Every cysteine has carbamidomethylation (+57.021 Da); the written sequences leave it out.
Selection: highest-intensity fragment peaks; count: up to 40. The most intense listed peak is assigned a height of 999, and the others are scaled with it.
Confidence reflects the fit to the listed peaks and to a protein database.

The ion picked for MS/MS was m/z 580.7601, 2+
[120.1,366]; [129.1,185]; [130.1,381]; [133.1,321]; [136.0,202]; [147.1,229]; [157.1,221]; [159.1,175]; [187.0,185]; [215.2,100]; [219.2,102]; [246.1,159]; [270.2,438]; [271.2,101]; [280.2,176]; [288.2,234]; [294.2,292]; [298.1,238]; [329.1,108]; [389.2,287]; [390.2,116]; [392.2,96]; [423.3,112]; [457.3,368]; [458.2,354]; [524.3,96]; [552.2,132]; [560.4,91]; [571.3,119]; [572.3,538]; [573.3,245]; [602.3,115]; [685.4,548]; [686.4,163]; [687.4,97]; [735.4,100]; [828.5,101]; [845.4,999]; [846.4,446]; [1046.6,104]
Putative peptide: EWCLDYFK
How sure: 99%
Mods: only the fixed ones
Chemical formula: C55H73N11O15S
Mass error: +4.1 ppm
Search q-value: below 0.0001
Protein's organism: Nitrosopumilus maritimus
Measured neutral mass: 1159.506 Da
Order not shown by the fragments: E1-W2
Fragment assignments:
ion	m/z
y1	147.1
y2	294.2
y3	457.3
y4	572.3
y5	685.4
y6	845.4
y6²⁺	423.3
y1-H2O	129.1
y1-NH3	130.1
y6-NH3	828.5
b2-H2O	298.1
b4-H2O	571.3
a2	288.2
immonium F	120.1
immonium Y	136.0
immonium W	159.1
y4 13C	573.3
y5 13C	686.4
y6 13C	846.4

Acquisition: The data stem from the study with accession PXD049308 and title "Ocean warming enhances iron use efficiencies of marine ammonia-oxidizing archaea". Sample origin: Nitrosopumilus maritimus SCM1. Proteolysis: trypsin. The instrument was Orbitrap Fusion. The fragment scans are low resolution (about ±0.5 m/z).